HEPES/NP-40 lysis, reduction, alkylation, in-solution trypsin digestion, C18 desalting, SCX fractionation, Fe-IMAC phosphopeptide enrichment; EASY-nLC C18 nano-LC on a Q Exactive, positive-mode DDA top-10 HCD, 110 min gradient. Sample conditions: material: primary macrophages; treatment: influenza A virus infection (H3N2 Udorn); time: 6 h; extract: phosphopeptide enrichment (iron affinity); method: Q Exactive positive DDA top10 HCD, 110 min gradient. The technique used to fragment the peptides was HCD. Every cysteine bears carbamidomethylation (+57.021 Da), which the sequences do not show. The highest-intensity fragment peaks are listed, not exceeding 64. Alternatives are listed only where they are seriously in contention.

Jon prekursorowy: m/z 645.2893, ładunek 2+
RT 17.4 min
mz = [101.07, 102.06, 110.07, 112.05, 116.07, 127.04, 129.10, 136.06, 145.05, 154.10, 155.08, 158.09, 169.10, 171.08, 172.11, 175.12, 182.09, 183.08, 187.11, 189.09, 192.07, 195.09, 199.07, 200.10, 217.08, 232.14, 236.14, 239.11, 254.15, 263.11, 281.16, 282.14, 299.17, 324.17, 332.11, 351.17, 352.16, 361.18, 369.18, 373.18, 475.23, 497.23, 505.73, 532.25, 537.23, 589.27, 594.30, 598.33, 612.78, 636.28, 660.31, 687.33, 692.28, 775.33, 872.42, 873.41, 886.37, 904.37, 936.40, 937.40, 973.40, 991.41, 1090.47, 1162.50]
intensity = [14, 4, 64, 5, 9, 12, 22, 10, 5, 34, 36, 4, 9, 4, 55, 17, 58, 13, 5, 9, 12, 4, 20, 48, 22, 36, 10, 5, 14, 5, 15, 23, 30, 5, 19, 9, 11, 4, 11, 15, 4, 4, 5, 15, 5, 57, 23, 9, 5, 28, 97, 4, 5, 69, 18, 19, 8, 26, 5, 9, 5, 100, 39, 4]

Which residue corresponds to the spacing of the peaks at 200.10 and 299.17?
gap=99.07; residue=valine (V); residue mass=99.07

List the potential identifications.
QAVSEDAGGNEGR - 0.99

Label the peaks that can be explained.
101.07 [a1], 102.06 [immonium E], 158.09 [y1-NH3], 169.10 [VS-H2O internal], 172.11 [a2], 175.12 [y1], 182.09 [b2-H2O], 183.08 [b2-NH3], 187.11 [VS internal], 189.09 [SE-CO internal], 199.07 [SE-H2O internal], 200.10 [b2], 217.08 [SE internal], 232.14 [y2], 281.16 [b3-H2O], 282.14 [b3-NH3], 299.17 [b3], 332.11 [SED internal], 361.18 [y3], 369.18 [b4-NH3], 475.23 [y4], 532.25 [y5], 537.23 [y11-NH3++], 589.27 [y6], 636.28 [prec-H2O++], 660.31 [y7], 775.33 [y8], 886.37 [y9-H2O], 904.37 [y9], 973.40 [y10-H2O], 991.41 [y10], 1090.47 [y11]

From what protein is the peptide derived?
Eukaryotic translation initiation factor 3 subunit B (EIF3B, P55884), residues 122 to 134.

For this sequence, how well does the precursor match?
The theoretical m/z is 645.2895, which gives an error of -0.3 ppm.